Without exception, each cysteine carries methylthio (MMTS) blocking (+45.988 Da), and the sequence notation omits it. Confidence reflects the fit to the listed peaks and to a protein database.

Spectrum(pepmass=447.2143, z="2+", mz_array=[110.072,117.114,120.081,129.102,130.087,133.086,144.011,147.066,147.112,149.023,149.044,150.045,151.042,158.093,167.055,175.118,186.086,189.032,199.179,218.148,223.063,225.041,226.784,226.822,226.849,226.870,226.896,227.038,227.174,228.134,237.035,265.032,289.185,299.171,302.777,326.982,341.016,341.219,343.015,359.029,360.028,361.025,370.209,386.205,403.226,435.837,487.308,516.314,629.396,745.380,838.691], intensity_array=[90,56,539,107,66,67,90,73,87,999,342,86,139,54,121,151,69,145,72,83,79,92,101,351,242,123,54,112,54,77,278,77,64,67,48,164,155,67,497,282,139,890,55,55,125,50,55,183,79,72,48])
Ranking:
1. DCLINAAK - 90%
Chemical formula: C36H64N10O12S2 | Monoisotopic mass: 892.4147 Da | Precursor mass error: -0.7 ppm | Bond coverage: 6 of 7 | Protein match: T-complex protein 1 subunit alpha (TCP1, P17987) | Residues: 146-153 | Species: Homo sapiens
Matched peaks: 147.112 [y1]; 218.148 [y2]; 289.185 [y3]; 403.226 [y4]; 516.314 [y5]; 629.396 [y6]; 265.032 [b2]; 129.102 [y1-H2O]; 130.087 [y1-NH3]; 386.205 [y4-NH3]; 237.035 [a2]

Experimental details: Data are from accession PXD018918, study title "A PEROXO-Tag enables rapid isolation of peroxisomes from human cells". Sample species: Homo sapiens. Recorded for this sample: strain: HEK293T; material: peroxisome immunoprecipitate; extract: anti-HA immunoprecipitation (PEROXO-IP); pool: Control-PEROXO and HA-PEROXO cells combined, high pH fractionated. The protein sample was treated with trypsin for digestion. MS/MS acquired on Q Exactive HF-X.